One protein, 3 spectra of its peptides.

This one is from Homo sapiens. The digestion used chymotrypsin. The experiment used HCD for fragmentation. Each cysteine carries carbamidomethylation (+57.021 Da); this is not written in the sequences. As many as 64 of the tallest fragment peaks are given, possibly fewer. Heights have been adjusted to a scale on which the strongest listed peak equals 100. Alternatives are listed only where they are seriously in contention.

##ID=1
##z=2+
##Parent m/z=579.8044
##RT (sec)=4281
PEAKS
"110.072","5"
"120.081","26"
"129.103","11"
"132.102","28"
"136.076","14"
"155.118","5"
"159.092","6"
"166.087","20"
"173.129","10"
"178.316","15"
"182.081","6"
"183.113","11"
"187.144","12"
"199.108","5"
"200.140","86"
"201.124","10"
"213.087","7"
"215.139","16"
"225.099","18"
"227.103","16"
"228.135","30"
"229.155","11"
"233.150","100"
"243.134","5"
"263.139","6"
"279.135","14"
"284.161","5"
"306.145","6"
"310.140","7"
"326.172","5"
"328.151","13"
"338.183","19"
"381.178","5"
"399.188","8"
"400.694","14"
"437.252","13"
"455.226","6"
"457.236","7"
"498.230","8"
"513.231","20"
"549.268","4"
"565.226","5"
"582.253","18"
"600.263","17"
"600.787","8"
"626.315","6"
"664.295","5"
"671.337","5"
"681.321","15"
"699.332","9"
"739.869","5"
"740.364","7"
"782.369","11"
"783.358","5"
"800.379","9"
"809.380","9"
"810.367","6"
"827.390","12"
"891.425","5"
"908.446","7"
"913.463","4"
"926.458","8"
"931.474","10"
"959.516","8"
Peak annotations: y1 132.102, y2 233.150, y9 931.474, b2 228.135, b6 626.315, b7 740.364, b8 827.390, b9 926.458, y2-H2O 215.139, y9-H2O 913.463, b8-H2O 809.380, b8-NH3 810.367, b9-H2O 908.446, a2 200.140, internal PET-H2O 310.140, internal PET 328.151, internal PETA 399.188, internal PETAN 513.231, internal PETANS 600.263
Best match: NLPETANSVTL
Assignment confidence: 0.99

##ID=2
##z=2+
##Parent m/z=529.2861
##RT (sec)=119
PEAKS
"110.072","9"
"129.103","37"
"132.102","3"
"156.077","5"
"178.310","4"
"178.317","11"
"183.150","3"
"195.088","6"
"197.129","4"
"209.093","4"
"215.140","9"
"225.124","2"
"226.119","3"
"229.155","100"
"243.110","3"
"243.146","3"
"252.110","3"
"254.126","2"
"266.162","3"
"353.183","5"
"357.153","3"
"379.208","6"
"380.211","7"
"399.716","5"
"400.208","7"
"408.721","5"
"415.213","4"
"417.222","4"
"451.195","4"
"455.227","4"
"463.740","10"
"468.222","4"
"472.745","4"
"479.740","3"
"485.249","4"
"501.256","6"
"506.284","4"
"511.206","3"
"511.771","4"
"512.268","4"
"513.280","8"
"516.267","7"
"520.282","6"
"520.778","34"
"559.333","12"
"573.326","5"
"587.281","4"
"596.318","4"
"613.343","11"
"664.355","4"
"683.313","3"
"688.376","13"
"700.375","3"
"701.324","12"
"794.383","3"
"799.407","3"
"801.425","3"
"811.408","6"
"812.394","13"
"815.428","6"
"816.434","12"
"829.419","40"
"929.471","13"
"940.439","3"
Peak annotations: y1 132.102, y2 229.155, y5 573.326, y7 815.428, y8 929.471, b2 243.146, b4 485.249, b5 613.343, b6 700.375, b7 829.419, b7²⁺ 415.213, b8²⁺ 463.740, b2-NH3 226.119, b4-NH3 468.222, b5-NH3 596.318, b7-H2O 811.408, b7-NH3 812.394, b8-NH3²⁺ 455.227, a7 801.425, p-H2O²⁺ 520.282, p-NH3²⁺ 520.778, internal NQ 243.110, internal NNQ 357.153
Best match: KNNQKSEPL
Assignment confidence: 0.99

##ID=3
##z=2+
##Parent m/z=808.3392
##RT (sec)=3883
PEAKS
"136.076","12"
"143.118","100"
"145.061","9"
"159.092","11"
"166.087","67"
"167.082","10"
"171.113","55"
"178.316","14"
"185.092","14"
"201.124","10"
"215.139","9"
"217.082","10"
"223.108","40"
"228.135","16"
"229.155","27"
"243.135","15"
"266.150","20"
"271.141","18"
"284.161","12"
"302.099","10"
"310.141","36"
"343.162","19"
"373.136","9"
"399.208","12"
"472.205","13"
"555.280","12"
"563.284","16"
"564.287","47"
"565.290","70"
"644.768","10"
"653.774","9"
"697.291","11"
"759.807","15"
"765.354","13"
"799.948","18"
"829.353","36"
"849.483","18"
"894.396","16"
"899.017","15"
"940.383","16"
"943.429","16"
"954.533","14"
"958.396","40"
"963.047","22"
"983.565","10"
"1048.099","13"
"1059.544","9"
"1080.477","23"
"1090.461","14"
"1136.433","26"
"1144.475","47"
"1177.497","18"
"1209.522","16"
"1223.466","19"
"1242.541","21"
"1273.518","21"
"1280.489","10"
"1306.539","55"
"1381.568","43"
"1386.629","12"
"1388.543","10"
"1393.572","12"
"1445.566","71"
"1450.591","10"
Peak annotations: y1 166.087, y2 223.108, y3 310.141, y7 829.353, y8 958.396, y9 1144.475, y10 1273.518, y11 1388.543, y12 1445.566, b2 171.113, b3 228.135, b4 343.162, b5 472.205, b8 943.429, b9 1090.461, b10 1177.497, b11 1306.539, b11²⁺ 653.774, b12 1393.572, b12²⁺ 697.291, b13 1450.591, y7-CH4SO 765.354, y8-CH4SO 894.396, y8-H2O 940.383, y9-CH4SO 1080.477, y10-CH4SO 1209.522, y12-CH4SO 1381.568, b11-CH4SO 1242.541, b11-H2O²⁺ 644.768, a2 143.118, internal SG 145.061, internal SE 217.082, internal GDE 302.099, imm. W 159.092
Best match: AVGDEWERM(+15.99)SESGF
Assignment confidence: 0.99

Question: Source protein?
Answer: Fibronectin (FN1, P02751).